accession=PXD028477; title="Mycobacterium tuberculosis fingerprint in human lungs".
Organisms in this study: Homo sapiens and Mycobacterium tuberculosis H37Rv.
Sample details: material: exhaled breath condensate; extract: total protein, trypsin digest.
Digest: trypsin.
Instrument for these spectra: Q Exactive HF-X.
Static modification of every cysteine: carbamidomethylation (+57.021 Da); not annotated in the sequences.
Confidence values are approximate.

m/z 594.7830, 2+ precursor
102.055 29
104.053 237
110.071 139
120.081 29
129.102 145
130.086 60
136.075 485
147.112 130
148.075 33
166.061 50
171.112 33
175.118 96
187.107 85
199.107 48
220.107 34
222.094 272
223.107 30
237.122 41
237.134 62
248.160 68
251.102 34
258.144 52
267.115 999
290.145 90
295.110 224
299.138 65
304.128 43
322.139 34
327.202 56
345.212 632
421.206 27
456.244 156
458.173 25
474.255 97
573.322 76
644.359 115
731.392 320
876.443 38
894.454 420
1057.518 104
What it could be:
1. MYYSAVEPTK (prob. 0.99)
Modifications: none
Monoisotopic mass: 1187.5533 Da
Share of listed intensity explained: 83%
Cleavages seen: 9 of 9
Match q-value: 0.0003
Organism: Homo sapiens
Residues whose order the peaks leave open: none
Peaks accounted for: 147.112 -> y1 +K, 248.160 -> y2 +T, 345.212 -> y3 +P, 474.255 -> y4 +E, 573.322 -> y5 +V, 644.359 -> y6 +A, 731.392 -> y7 +S, 894.454 -> y8 +Y, 1057.518 -> y9 +Y, 295.110 -> b2 +MY, 458.173 -> b3 +Y, 129.102 -> y1-H2O, 130.086 -> y1-NH3, 327.202 -> y3-H2O, 456.244 -> y4-H2O, 876.443 -> y8-H2O, 267.115 -> a2, 171.112 -> int AV, 199.107 -> int PT, 223.107 -> int YS-CO, 251.102 -> int YS, 258.144 -> int SAV, 304.128 -> int YSA-H2O, 322.139 -> int YSA, 421.206 -> int YSAV, 102.055 -> E immonium, 104.053 -> M immonium, 136.075 -> Y immonium